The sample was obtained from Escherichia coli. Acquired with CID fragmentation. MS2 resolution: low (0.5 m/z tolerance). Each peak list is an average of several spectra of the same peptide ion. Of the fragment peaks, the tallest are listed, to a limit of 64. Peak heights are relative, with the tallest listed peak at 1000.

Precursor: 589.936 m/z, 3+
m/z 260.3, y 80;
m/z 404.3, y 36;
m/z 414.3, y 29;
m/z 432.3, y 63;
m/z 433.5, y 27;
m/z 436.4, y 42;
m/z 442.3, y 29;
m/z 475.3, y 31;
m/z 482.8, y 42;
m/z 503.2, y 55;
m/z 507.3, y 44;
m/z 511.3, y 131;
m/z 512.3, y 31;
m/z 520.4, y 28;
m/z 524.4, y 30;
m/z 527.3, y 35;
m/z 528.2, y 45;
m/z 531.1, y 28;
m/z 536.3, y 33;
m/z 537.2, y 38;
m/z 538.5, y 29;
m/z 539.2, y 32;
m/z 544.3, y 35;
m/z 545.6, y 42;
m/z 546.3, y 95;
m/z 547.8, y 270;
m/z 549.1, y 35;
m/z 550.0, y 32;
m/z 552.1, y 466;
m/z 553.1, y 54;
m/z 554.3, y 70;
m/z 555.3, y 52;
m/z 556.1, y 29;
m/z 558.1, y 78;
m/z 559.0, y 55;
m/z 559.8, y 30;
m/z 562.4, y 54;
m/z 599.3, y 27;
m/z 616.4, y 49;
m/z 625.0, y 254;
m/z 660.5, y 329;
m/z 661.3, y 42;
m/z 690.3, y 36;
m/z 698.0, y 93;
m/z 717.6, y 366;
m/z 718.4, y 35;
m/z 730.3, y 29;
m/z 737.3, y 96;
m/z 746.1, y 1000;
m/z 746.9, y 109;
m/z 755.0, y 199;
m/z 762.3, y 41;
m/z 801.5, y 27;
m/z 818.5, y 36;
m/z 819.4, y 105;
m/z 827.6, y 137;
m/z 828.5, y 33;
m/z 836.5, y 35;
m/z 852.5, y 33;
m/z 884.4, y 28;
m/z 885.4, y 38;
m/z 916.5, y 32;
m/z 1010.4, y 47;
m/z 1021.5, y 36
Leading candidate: GGYGNANIGYSHSDDIK (0.99)
PTMs: none
Monoisotopic mass: 1766.7860 Da
Intensity explained: 58%
Bond coverage: 9 of 16
From protein: Outer membrane usher protein FimD (fimD, P30130)
Protein's organism: Escherichia coli
Stretches of unproven order: N7-I8, S11-D15, I16-K17
Explained peaks: 260.3 is y(2), 482.8 is y(8)^2, 511.3 is y(9)^2, 546.3 is y(15)-18^3 or y(15)-17^3, 552.1 is y(15)^3, 625.0 is y(11)^2, 660.5 is y(12)^2, 717.6 is y(13)^2, 737.3 is y(14)-17^2 or y(14)-18^2, 746.1 is y(14)^2, 755.0 is b(15)^2, 801.5 is y(7), 827.6 is y(15)^2, 1021.5 is y(9)